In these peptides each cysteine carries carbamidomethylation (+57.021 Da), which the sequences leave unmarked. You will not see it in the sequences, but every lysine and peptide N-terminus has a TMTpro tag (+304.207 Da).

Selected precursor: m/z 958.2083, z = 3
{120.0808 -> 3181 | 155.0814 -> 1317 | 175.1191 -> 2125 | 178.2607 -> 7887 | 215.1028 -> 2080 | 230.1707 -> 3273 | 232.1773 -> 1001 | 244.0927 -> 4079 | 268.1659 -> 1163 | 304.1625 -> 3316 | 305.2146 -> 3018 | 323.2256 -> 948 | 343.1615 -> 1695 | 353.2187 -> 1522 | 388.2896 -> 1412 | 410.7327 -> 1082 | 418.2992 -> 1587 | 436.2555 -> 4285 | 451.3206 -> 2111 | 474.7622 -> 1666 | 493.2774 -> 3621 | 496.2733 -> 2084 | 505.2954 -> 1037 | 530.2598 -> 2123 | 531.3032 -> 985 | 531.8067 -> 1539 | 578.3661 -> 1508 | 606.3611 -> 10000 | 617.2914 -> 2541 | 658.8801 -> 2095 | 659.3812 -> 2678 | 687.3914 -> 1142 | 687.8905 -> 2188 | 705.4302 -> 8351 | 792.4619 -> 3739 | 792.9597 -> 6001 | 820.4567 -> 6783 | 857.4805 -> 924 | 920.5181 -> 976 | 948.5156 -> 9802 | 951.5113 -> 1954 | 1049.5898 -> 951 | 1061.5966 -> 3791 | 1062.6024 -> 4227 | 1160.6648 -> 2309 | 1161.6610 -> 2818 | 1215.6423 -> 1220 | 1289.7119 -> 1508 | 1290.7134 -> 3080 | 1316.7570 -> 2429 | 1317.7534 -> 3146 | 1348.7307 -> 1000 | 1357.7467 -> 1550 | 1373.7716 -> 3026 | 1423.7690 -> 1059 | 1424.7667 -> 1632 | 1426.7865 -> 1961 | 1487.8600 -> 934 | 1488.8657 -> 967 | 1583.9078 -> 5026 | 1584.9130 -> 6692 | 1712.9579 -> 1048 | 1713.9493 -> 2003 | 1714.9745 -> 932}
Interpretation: MGLVDQLVEPLGPGIKSPEER [99%]
Mods: only the fixed ones
Calculated monoisotopic mass: 2871.6025 Da
Precursor error: +0.2 ppm
Intensity explained: 71%
Bonds covered: 16 of 20
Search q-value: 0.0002
Protein: Trifunctional enzyme subunit alpha, mitochondrial (Hadha, Q8BMS1)
Protein positions: 215-235
Species: Mus musculus
Precursor neutral mass: 2871.603 Da
Stretches of unproven order: P10-L11, P13-I15, P18-E19
Marked peaks: 175.1191 y1, 304.1625 y2, 530.2598 y4, 617.2914 y5, 1049.5898 y6, 1316.7570 y9, 658.8801 y9++, 1373.7716 y10, 687.3914 y10++, 1583.9078 y12, 792.4619 y12++, 1712.9579 y13, 436.2555 b1, 493.2774 b2, 606.3611 b3, 705.4302 b4, 820.4567 b5, 948.5156 b6, 1061.5966 b7, 1160.6648 b8, 1289.7119 b9, 578.3661 a3, 920.5181 a6, 155.0814 internal GP, 215.1028 internal VD, 244.0927 internal DQ, 268.1659 internal PLG, 343.1615 internal VDQ, 305.2146 intact tag, 659.3812 y9++ isotope, 792.9597 y12++ isotope, 1062.6024 b7 isotope, 1161.6610 b8 isotope, 1317.7534 y9 isotope, 1584.9130 y12 isotope, 1713.9493 y13 isotope

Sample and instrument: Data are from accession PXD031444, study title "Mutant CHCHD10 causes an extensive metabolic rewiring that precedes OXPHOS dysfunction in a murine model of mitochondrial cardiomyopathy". Organism of origin: Mus musculus. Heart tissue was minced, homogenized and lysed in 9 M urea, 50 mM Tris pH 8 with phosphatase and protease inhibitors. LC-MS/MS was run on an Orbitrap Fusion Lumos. Recorded for this sample: material: heart. Digestion was done with trypsin. Acquired on Orbitrap Fusion Lumos with HCD.